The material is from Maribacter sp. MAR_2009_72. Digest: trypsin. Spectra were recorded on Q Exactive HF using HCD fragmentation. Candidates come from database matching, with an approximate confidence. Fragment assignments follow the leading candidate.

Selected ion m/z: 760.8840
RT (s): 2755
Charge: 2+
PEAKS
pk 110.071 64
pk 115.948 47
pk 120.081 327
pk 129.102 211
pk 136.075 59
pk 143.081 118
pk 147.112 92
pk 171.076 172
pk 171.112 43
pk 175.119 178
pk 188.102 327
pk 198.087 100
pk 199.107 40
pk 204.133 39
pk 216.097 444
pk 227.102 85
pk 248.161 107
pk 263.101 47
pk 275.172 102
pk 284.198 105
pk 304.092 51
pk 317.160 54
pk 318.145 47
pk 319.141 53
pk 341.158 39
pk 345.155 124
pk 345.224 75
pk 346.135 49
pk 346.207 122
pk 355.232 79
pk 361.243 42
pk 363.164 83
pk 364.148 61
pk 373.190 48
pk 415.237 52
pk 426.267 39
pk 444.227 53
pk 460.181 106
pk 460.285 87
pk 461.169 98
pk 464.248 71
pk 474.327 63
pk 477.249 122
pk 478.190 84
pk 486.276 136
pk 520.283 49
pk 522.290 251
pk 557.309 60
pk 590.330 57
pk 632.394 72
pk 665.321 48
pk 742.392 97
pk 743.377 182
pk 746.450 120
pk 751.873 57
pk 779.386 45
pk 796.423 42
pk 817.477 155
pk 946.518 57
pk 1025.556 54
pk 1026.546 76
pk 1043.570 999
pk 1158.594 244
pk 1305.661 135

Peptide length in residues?
Length: 14 residues.

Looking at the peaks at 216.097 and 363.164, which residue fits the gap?
The difference is 147.067, which corresponds to phenylalanine (F), residue mass 147.068.

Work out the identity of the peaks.
y(1) at 147.112, y(2) at 248.161, y(3) at 361.243, y(4) at 474.327, y(6) at 632.394, y(8) at 817.477, y(9) at 946.518, y(10) at 1043.570, y(10)++ at 522.290, y(11) at 1158.594, y(12) at 1305.661, b(2) at 216.097, b(3) at 363.164, b(4) at 478.190, y(1)-H2O at 129.102, y(10)-H2O at 1025.556, y(10)-NH3 at 1026.546, b(2)-H2O at 198.087, b(3)-H2O at 345.155, b(3)-NH3 at 346.135, b(4)-H2O at 460.181, b(4)-NH3 at 461.169, a(2) at 188.102, precursor-H2O++ at 751.873, int(PE-CO) at 199.107, int(PE) at 227.102, int(FD) at 263.101, int(TFD) at 364.148, imm(F) at 120.081

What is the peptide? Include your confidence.
NTFDPEANGTLITK, 0.99

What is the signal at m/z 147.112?
What appears at m/z 147.112 is y(1), namely the last residue (K), charge 1+.